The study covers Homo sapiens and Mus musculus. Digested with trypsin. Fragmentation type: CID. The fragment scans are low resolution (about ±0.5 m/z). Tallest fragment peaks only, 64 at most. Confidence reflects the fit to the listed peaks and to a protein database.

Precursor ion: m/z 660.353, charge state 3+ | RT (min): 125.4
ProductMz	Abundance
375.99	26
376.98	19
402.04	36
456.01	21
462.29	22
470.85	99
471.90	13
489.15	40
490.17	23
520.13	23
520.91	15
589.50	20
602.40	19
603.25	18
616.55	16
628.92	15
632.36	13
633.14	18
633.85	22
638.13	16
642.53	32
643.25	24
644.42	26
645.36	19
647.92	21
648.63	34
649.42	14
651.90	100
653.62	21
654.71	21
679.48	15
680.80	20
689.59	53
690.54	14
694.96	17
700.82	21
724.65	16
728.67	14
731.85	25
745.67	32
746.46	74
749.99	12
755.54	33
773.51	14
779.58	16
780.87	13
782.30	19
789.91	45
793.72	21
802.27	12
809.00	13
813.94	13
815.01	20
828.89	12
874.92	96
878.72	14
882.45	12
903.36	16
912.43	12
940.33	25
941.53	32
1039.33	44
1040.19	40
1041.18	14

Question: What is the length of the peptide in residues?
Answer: It contains 15 residues.

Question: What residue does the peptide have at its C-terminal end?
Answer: Arginine, R.

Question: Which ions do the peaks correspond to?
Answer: 402.04: y(4); 489.15: y(5) +S; 602.40: y(6) +L; 940.33: y(9) +PQL; 470.85: y(9)++; 793.72: y(14)++; 782.30: b(4); 1039.33: b(6) +QE; 689.59: b(9)++ +PQL; 745.67: b(10)++ +L; 789.91: b(11)++ +S; 874.92: b(13)++ +GI

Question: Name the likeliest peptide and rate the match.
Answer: [TMT6plex]-YYPEQEPQLLSGIGR
Reliability: 0.99

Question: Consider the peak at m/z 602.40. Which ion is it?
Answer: mz=602.40; ion=y(6); description=the last 6 residues (LSGIGR), charge 1+

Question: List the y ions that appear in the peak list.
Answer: y4, y5, y6, y9 and y14.

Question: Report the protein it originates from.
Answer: Trafficking protein particle complex subunit 12 (TRAPPC12, Q8WVT3, Homo sapiens), residues 574 to 588 (not unique: other genes encoding it, 1).